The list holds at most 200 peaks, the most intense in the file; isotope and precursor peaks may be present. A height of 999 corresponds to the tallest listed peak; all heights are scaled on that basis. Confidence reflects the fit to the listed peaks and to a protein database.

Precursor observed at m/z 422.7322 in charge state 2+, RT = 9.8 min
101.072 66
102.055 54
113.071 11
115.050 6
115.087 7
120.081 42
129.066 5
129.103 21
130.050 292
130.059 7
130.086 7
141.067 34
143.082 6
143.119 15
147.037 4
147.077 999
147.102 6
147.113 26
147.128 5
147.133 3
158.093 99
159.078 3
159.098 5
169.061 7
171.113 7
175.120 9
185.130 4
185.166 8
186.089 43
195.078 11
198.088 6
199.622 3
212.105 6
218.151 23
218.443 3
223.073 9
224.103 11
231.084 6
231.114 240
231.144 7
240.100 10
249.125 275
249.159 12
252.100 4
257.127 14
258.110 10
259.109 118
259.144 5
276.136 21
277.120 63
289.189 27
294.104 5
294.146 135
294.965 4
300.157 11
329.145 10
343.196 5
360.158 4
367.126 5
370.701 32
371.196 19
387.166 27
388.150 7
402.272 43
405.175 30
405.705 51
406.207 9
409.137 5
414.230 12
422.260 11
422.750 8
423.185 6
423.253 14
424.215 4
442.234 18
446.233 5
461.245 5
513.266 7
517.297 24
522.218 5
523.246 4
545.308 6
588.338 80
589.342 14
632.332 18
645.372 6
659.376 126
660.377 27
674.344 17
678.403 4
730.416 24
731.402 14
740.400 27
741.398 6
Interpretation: NAAADIAAK (99%)
Molecular formula: C35H61N11O13
Error: +5.7 ppm
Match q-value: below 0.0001
Protein: Large ribosomal subunit protein bL9 (rplI, Q72DH1)
Residues: 63-71
Observed mass: 843.450 Da
Order not fixed by the main ion series: none
Labelled peaks:
129.103	y1-H2O
130.086	y1-NH3
147.113	y1
158.093	a2
159.098	a2 13C
169.061	b2-NH3
186.089	b2
218.151	y2
240.100	b3-NH3
257.127	b3
289.189	y3
402.272	y4
517.297	y5
588.338	y6
589.342	y6 13C
659.376	y7
660.377	y7 13C
730.416	y8

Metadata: Organisms in this study: Nitratidesulfovibrio vulgaris str. Hildenborough and Methanococcus maripaludis S2. The digest was prepared with trypsin. Mass spectrometer Orbitrap Exploris 480, fragmentation HCD.